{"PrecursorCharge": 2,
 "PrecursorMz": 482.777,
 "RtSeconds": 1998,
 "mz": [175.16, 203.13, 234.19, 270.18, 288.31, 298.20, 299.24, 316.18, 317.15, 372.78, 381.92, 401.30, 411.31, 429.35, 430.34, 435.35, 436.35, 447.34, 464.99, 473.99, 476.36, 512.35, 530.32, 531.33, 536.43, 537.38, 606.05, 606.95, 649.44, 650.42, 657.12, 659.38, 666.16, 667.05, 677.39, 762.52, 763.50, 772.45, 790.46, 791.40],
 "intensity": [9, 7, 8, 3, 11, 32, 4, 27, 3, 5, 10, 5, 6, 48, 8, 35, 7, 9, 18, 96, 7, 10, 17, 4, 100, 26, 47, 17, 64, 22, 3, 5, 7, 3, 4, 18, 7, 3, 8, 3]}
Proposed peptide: DSLLTFIR (very high, 99%)
Elemental formula: C44H73N11O13; Calculated monoisotopic mass: 963.5389 Da; Explained intensity: 83%; From protein: 4-hydroxythreonine-4-phosphate dehydrogenase PdxA (pdxA, A0AAC9QVE9); Protein positions: 181-188; Taxon: Eubacterium limosum; Observed mass: 963.539 Da; Residues whose order the peaks leave open: D1-S2
Explained peaks:
* 536.43 = y4
* 473.99 = precursor-H2O 2+
* 649.44 = y5
* 429.35 = b4
* 435.35 = y3
* 298.20 = b3-H2O
* 316.18 = b3
* 537.38 = y4 M+1
* 650.42 = y5 M+1
* 762.52 = y6
* 530.32 = b5
* 288.31 = y2
* 512.35 = b5-H2O
* 381.92 = y6 2+
* 175.16 = y1
* 790.46 = b7
* 430.34 = b4 M+1
* 763.50 = y6 M+1
* 436.35 = y3 M+1
* 203.13 = b2
* 411.31 = b4-H2O
* 659.38 = b6-H2O
* 401.30 = a4
* 372.78 = y6-H2O 2+
* 531.33 = b5 M+1
* 677.39 = b6
* 270.18 = y2-H2O
* 772.45 = b7-H2O
* 791.40 = b7 M+1

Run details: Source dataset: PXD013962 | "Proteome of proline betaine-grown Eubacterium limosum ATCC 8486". The sample analysed here came from Eubacterium limosum. The study asks which enzymes let the human gut acetogen Eubacterium limosum demethylate proline betaine to N-methyl proline. Cells grown on defined medium with proline betaine were profiled by proteomics, and the proteomes were compared with lactate-grown cells to find the proline betaine:tetrahydrofolate methyltransferase system. Experimental condition: strain: ATCC 8486; material: cells; medium: defined medium with 50 mM proline betaine; treatment: growth substrate proline betaine. Proteolytic enzyme: trypsin. Instrument of acquisition: Orbitrap Fusion. MS2 resolution: low (0.5 m/z tolerance).